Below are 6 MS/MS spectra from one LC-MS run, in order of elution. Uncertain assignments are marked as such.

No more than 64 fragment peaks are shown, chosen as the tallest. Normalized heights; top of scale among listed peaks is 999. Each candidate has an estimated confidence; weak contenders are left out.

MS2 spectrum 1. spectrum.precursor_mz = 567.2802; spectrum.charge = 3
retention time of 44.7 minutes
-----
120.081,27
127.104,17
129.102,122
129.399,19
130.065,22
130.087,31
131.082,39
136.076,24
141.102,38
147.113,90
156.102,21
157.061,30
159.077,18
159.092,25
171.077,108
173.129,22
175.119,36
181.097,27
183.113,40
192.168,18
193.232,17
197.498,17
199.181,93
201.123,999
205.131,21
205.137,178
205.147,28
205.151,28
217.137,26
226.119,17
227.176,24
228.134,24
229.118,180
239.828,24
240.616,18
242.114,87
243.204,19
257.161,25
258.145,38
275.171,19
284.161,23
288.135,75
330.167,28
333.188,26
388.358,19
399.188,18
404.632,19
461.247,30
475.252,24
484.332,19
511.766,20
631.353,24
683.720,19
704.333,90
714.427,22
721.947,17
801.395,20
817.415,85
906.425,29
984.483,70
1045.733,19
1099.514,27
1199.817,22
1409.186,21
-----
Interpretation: DLTSALDESHRAEQK
Confidence: 99%
Could also be: none close
Modifications: none; Calculated mass: 1698.8173 Da; Mass error: +0.9 ppm; Observed mass: 1698.819 Da
Ions assigned: 201.12 (a2), 229.12 (b2), 129.10 (y1-H2O), 147.11 (y1), 704.33 (b13-H2O^2+), 984.48 (y8), 131.08 (internal-SA-CO), 258.15 (y2-NH3), 130.09 (y1-NH3), 330.17 (b3), 1099.51 (y9), 257.16 (y2-H2O), 475.25 (y4), 631.35 (y5), 275.17 (y2), 159.08 (internal-SA), 399.19 (b4-H2O)

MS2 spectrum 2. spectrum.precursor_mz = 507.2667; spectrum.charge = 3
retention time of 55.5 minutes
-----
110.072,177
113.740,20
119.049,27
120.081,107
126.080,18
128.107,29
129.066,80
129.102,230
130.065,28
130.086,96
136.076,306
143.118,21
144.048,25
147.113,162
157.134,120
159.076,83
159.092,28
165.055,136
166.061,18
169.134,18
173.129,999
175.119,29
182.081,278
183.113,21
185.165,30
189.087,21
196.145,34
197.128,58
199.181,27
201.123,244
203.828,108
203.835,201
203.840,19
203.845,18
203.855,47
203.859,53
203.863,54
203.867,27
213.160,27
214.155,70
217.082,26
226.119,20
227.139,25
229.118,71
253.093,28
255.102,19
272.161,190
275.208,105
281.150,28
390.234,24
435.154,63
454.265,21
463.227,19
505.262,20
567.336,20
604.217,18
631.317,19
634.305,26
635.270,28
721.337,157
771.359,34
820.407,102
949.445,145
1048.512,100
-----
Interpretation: SLTGLVEVSEDDKK
Confidence: 99%
Could also be: none close
Modifications: none; Calculated mass: 1518.7777 Da; Mass error: +0.4 ppm; Observed mass: 1518.778 Da
Ions assigned: 173.13 (a2), 201.12 (b2), 129.10 (y1-H2O), 272.16 (internal-LTG), 147.11 (y1), 721.34 (y6), 949.45 (y8), 275.21 (y2), 820.41 (y7), 1048.51 (y9), 130.09 (y1-NH3), 159.08 (internal-TG), 229.12 (internal-VE), 185.17 (internal-LV-CO), 213.16 (internal-LV), 634.31 (y5), 217.08 (internal-SE), 390.23 (y3), 183.11 (b2-H2O), 189.09 (internal-SE-CO), 454.27 (b5-H2O), 505.26 (y4)

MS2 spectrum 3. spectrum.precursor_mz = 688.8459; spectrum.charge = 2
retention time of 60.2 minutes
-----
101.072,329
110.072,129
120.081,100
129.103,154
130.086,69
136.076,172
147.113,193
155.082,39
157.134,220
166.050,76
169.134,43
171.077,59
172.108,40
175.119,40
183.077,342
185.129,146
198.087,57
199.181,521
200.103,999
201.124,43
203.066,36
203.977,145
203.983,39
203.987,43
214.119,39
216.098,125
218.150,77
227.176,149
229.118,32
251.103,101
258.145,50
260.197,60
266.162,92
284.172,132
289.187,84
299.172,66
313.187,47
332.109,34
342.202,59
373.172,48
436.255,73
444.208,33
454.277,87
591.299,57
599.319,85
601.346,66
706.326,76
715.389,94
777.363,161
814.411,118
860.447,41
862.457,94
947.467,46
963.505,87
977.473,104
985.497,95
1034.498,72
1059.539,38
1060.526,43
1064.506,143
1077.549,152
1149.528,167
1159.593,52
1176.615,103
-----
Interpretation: LAQSYSQYFAAK
Confidence: 99%
Could also be: none close
Modifications: none; Calculated mass: 1375.6772 Da; Mass error: +0.0 ppm; Observed mass: 1375.677 Da
Ions assigned: 101.07 (imm(Q)), 157.13 (a2), 147.11 (y1), 136.08 (imm(Y)), 129.10 (y1-H2O), 185.13 (b2), 1064.51 (y9), 814.41 (y7), 977.47 (y8), 120.08 (imm(F)), 599.32 (y5), 289.19 (y3), 218.15 (y2), 436.26 (y4), 130.09 (y1-NH3), 313.19 (b3), 201.12 (y2-NH3)

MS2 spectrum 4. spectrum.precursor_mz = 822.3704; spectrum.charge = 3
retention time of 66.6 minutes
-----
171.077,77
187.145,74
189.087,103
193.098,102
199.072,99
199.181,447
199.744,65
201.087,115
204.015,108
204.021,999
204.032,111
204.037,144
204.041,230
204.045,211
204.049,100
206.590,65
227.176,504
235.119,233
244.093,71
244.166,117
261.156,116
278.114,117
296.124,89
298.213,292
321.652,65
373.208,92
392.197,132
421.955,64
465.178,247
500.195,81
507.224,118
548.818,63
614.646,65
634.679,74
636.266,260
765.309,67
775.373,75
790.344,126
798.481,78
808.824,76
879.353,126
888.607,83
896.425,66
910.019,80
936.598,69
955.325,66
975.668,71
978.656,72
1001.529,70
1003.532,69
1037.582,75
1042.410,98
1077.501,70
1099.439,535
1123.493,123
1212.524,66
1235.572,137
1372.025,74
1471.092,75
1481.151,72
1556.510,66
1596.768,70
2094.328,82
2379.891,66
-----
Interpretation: ESPFPHSIAEGTIGYNEEDMNK
Confidence: 90%
Could also be: none close
Modifications: none; Calculated mass: 2464.0853 Da; Mass error: +1.7 ppm; Observed mass: 2464.089 Da
Ions assigned: 1099.44 (y9), 636.27 (y5), 1235.57 (b12-H2O), 392.20 (y3), 879.35 (y7), 507.22 (y4), 261.16 (y2), 189.09 (a2), 199.07 (b2-H2O), 1042.41 (y8), 296.12 (b3-H2O), 1077.50 (b10-H2O), 765.31 (y6), 1212.52 (y10)

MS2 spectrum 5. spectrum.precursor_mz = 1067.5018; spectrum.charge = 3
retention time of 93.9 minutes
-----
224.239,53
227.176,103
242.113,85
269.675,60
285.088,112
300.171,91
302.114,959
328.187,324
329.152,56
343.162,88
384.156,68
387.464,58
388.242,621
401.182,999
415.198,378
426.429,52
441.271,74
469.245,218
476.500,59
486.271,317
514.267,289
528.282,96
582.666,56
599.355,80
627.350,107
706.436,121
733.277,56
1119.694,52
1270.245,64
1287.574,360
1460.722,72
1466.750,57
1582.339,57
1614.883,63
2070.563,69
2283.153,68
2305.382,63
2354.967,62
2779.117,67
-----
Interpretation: WDVLLPTGSGTFEGYVGWGQSC[Carbamidomethyl]AASADGRR
Confidence: 60%
Could also be: another sequence or form - 40%
Observed mass: 3199.484 Da
Ions assigned: 401.18 (b3), 302.11 (b2), 388.24 (y3), 1287.57 (y25^2+), 328.19 (internal-DVL), 486.27 (a4), 514.27 (b4), 627.35 (b5), 227.18 (internal-LL), 343.16 (internal-PTGS), 599.36 (a5), 441.27 (internal-DVLL)

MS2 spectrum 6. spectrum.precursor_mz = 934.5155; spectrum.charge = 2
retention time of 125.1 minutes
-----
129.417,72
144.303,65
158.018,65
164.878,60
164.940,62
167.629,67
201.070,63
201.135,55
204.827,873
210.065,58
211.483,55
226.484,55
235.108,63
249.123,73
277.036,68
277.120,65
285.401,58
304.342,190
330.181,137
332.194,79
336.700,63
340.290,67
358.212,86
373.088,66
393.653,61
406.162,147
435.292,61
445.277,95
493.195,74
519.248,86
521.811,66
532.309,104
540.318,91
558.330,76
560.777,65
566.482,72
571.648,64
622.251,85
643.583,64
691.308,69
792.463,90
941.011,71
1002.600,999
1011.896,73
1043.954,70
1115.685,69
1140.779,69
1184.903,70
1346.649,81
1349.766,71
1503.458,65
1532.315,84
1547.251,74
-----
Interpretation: ISFEEFLPIFLSIGQK
Confidence: 90%
Could also be: none close
Modifications: none; Calculated mass: 1867.0131 Da; Mass error: +1.8 ppm; Observed mass: 1867.016 Da
Ions assigned: 1002.60 (y9), 406.16 (internal-FEE), 330.18 (b3-H2O), 532.31 (y5), 445.28 (y4), 792.46 (y7), 519.25 (internal-EEFL), 358.21 (internal-FLP), 332.19 (y3), 558.33 (internal-PIFLS), 493.20 (internal-SFEE), 1115.69 (y10)

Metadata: Proteins were cut into peptides with trypsin. The instrument in this experiment was Q Exactive.